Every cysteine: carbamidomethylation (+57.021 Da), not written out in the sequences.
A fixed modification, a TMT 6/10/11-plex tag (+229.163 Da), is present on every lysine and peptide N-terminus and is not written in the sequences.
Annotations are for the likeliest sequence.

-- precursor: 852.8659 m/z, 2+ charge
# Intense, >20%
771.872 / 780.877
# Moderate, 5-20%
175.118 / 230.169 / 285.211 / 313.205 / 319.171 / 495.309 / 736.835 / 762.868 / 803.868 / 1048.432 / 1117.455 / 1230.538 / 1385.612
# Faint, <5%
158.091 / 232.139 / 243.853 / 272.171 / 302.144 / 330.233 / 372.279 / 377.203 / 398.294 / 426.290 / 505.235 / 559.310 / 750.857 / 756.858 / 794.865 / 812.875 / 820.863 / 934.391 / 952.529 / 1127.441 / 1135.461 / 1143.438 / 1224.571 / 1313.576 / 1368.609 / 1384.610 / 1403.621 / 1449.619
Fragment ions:
- y1 +R, 175.118
- y2 +G, 232.139
- y3 +S, 319.171
- y5 +GE, 505.235
- y12, 934.391
- y14 +GG, 1048.432
- b1 +M[Oxidation], 377.203
- y1-17, 158.091
- y3-17, 302.144
- y15-98, 1117.455
- y16-98, 1230.538
- b2-64, 426.290
- b3-98, 559.310
- precursor-98^2, 803.868
- precursor-64^2, 820.863
- cleaved tag, 230.169
Ranking: {"M[Oxidation]LS[Phospho]GGGGGGGGSGESGR": "secure"}
Chemical formula: C59[13C]4H107N21[15N]O29PS; Theoretical neutral mass: 1703.7137 Da; Matched intensity: 27%; Backbone bonds with an ion: 7 of 16; Neutral mass: 1703.717 Da

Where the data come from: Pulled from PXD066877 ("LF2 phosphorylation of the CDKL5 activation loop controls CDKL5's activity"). Taxon: Chlamydomonas reinhardtii. Conditions of this sample: method: TMT 6-plex, Q Exactive Plus. The protease here was trypsin. Fragmentation was done with HCD.